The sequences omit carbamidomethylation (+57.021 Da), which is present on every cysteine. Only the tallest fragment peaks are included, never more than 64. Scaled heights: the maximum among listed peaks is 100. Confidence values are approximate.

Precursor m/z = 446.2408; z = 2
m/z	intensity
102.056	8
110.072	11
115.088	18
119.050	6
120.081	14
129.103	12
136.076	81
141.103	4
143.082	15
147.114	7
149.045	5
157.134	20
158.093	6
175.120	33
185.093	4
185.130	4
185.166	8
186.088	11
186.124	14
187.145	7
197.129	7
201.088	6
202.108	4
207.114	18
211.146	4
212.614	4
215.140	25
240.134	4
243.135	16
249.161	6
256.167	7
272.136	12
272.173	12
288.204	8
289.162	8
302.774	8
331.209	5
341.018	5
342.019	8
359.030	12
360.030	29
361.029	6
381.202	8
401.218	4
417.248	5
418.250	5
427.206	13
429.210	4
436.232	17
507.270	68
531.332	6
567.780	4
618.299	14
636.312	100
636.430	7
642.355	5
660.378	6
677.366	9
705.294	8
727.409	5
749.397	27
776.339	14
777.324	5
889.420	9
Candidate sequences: {"AAIEAFNR": "99%"}
Molecular formula: C39H62N12O12 | Precursor error: +6.8 ppm | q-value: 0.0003 | Protein match: Signal recognition particle subunit SRP68 (Srp68, A0A8I6G2B2) | Taxon: Rattus norvegicus | Neutral mass: 890.467 Da | Order taken from the database: none
Fragment matches:
175.12 y1
289.16 y2
436.23 y3
507.27 y4
636.31 y5
749.40 y6
143.08 b2
256.17 b3
158.09 y1-17
272.14 y2-17
618.30 y5-18
115.09 a2
157.13 int. AI-28
185.13 int. AI
201.09 int. EA
215.14 int. IE-28
243.14 int. IE
102.06 E immonium
120.08 F immonium

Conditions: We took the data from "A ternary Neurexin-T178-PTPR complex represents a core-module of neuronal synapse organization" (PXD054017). Species listed for the study: Mus musculus and Rattus norvegicus. Enzymatic digestion was performed using trypsin. Ions fragmented via HCD.